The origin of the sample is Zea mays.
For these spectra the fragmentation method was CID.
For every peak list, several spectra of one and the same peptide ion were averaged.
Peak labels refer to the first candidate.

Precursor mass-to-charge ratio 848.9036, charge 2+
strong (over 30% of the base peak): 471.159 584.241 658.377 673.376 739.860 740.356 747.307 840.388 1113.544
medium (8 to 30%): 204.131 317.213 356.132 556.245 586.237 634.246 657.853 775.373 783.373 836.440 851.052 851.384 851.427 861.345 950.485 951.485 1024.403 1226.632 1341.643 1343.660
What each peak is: y2 +GK 204.131; y3 +I 317.213; y7 673.376; y8 +Y 836.440; y9 +N 950.485; y10 +Y 1113.544; y11 +I 1226.632; y12 +D 1341.643; y13++ +H 739.860; y14++ +S 783.373; b3 +MSH 356.132; b4 +D 471.159; b5 +I 584.241; b6 +Y 747.307; b7 +N 861.345; b8 +Y 1024.403; b11++ +GEG 634.246; a5 556.245; prec-NH3++ 840.388; y13++ 13C 740.356
Best hit: MSHDIYNYGEGLIGK
Confidence: almost certain
Could also be: n/a
Elemental formula: C75H113N19O24S | Bonds covered: 11 of 14 | Residues whose order the peaks leave open: G9-G11, G14-K15